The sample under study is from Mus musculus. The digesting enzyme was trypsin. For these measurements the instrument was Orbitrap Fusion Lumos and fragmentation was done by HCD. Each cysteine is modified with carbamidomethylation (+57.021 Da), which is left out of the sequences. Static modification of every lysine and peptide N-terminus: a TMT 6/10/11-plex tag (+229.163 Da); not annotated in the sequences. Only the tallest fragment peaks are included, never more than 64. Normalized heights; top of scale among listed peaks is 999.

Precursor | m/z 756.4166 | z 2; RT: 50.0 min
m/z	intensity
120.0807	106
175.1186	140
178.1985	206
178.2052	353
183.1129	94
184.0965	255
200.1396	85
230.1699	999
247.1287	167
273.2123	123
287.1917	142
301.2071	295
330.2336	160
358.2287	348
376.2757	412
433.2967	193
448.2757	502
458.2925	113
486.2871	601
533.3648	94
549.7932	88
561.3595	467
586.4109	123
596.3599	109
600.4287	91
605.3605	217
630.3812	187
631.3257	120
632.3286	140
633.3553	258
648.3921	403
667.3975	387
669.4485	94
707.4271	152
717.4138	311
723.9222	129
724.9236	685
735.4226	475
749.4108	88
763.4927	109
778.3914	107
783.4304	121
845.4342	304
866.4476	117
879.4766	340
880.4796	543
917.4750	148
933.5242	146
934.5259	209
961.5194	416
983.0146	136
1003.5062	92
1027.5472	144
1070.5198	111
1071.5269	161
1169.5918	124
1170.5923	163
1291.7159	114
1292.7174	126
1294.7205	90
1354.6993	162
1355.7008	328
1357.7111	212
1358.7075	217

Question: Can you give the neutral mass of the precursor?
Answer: By the relation M = (m/z − 1.00728) × 2, M is 1510.819 Da.

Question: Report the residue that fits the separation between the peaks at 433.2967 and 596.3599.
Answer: Here the gap is 163.0632, a match for tyrosine (Y) with its residue mass of 163.0633.

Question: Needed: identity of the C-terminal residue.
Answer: Residue: lysine (K).

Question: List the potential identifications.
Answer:
* GAQFPDAYGK: almost certain

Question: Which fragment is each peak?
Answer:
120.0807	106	imm. F
175.1186	140	unknown
178.1985	206	unknown
178.2052	353	unknown
183.1129	94	unknown
184.0965	255	unknown
200.1396	85	unknown
230.1699	999	whole tag
247.1287	167	unknown
273.2123	123	unknown
287.1917	142	b1
301.2071	295	unknown
330.2336	160	a2
358.2287	348	b2
376.2757	412	y1
433.2967	193	y2
448.2757	502	unknown
458.2925	113	a3
486.2871	601	b3
533.3648	94	unknown
549.7932	88	unknown
561.3595	467	unknown
586.4109	123	unknown
596.3599	109	y3
600.4287	91	unknown
605.3605	217	a4
630.3812	187	unknown
631.3257	120	unknown
632.3286	140	unknown
633.3553	258	b4
648.3921	403	unknown
667.3975	387	y4
669.4485	94	unknown
707.4271	152	unknown
717.4138	311	unknown
723.9222	129	unknown
724.9236	685	unknown
735.4226	475	unknown
749.4108	88	unknown
763.4927	109	unknown
778.3914	107	unknown
783.4304	121	unknown
845.4342	304	b6
866.4476	117	unknown
879.4766	340	y6
880.4796	543	unknown
917.4750	148	unknown
933.5242	146	unknown
934.5259	209	unknown
961.5194	416	unknown
983.0146	136	unknown
1003.5062	92	unknown
1027.5472	144	unknown
1070.5198	111	unknown
1071.5269	161	unknown
1169.5918	124	unknown
1170.5923	163	unknown
1291.7159	114	unknown
1292.7174	126	unknown
1294.7205	90	unknown
1354.6993	162	unknown
1355.7008	328	unknown
1357.7111	212	unknown
1358.7075	217	unknown

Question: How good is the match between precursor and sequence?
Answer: Expected m/z 756.4166; deviation 0.0 ppm.

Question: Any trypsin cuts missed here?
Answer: Zero missed sites.

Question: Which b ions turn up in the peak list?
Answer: b1, b2, b3, b4 and b6.

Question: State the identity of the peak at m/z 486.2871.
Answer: The signal at m/z 486.2871 is annotated b3: the first 3 residues (GAQ), charge 1+.